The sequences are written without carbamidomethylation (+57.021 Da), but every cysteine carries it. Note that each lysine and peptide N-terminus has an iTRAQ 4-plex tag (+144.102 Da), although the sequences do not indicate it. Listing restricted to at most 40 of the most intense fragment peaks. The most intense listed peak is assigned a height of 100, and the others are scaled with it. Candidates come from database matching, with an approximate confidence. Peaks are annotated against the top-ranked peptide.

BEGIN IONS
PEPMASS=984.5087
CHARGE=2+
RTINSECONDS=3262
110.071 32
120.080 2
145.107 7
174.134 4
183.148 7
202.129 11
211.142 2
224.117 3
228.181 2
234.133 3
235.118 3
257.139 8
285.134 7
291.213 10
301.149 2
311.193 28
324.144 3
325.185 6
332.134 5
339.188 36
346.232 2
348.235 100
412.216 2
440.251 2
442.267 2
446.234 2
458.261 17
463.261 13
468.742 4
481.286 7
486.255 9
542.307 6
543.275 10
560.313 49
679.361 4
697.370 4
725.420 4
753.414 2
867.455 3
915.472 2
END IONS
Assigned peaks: 291.21 (y1 +K) | 348.24 (y2 +G) | 463.26 (y3 +D) | 560.31 (y4 +P) | 697.37 (y5 +H) | 915.47 (y7 +AF) | 202.13 (b1 +G) | 339.19 (b2 +H) | 486.26 (b3 +F) | 543.28 (b4 +G) | 753.41 (b6 +PI) | 867.46 (b7 +N) | 446.23 (y3-NH3) | 542.31 (y4-H2O) | 679.36 (y5-H2O) | 468.74 (b8-H2O^2) | 174.13 (a1) | 311.19 (a2) | 458.26 (a3) | 725.42 (a6) | 183.15 (int. PI-CO) | 211.14 (int. PI) | 235.12 (int. HP) | 257.14 (int. HF-CO) | 285.13 (int. HF) | 301.15 (int. NSV) | 325.19 (int. PIN) | 412.22 (int. PINS) | 110.07 (immonium H) | 120.08 (immonium F) | 145.11 (cleaved tag)
Peptide call: GHFGPINSVAFHPDGK (prob. 99%)
Chemical formula: C85[13C]6H134N24[15N]2O23 | Monoisotopic mass: 1967.0257 Da | Bond coverage: 12 of 15 | Protein match: Eukaryotic translation initiation factor 3 subunit I (EIF3I, Q13347)

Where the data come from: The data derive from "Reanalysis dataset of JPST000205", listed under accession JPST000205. The sample analysed here came from Homo sapiens. Sample conditions: strain: HCT116; material: cells; health: colorectal cancer; itraq mix: metastatic clone (116, 117) vs non-metastatic parent clone (114, 115). The proteins underwent trypsin digestion. MS used: LTQ Orbitrap Velos.